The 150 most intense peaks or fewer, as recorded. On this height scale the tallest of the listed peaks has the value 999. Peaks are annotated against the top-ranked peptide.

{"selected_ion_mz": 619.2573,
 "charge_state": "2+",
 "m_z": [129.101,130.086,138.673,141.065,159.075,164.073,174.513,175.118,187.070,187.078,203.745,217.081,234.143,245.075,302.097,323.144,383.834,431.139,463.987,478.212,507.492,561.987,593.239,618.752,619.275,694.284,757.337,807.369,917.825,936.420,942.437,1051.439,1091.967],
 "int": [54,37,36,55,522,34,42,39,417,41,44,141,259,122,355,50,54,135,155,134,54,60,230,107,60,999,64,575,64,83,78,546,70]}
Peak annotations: 234.143 -> y2 +SK | 478.212 -> y4 +ED | 593.239 -> y5 +D | 694.284 -> y6 +T | 807.369 -> y7 +L | 1051.439 -> y9 +DE | 187.070 -> b2 +DA | 302.097 -> b3 +D | 431.139 -> b4 +E | 129.101 -> y1-H2O | 130.086 -> y1-NH3 | 159.075 -> a2 | 217.081 -> TD internal | 245.075 -> DE internal
Best match: DADELTDEDSK [99%]
PTMs: none; Formula: C48H76N12O26; Monoisotopic mass: 1236.4994 Da; Backbone bonds with an ion: 7 of 10; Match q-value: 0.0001; Order not shown by the fragments: D1-A2, E8-D9, S10-K11

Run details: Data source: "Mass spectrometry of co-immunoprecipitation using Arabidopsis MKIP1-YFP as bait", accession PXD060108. The specimen is from Arabidopsis thaliana. Recorded for this sample: strain: Col-0; extract: anti-YFP co-immunoprecipitate. The digest was prepared with trypsin. The peptides were measured on Q Exactive. Multiply charged fragments may be listed at their singly charged m/z, since the data were charge-deconvoluted.